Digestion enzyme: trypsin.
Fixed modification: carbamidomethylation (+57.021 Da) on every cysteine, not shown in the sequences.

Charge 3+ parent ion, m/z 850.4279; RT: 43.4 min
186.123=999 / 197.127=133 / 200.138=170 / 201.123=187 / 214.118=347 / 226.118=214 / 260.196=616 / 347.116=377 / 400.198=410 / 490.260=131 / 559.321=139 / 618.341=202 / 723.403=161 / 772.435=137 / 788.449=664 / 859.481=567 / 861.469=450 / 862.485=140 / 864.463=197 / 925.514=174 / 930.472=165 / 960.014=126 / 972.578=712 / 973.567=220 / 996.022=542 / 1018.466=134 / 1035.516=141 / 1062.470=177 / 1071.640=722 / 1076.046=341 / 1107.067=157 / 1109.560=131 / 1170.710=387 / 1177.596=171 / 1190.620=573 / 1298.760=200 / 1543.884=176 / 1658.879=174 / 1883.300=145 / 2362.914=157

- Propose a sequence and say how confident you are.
  NVWCANFNGGMQVVLAGIKDDLK (99%)

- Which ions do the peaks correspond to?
  - a2, 186.123
- b2, 214.118
- y2, 260.196
- WC internal, 347.116
- b3, 400.198
- y4, 490.260
- y5, 618.341
- y15++, 772.435
- y7, 788.449
- y8, 859.481
- y18++, 960.014
- y9, 972.578
- y10, 1071.640
- y11, 1170.710
- y12, 1298.760

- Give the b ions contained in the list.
  b2 and b3.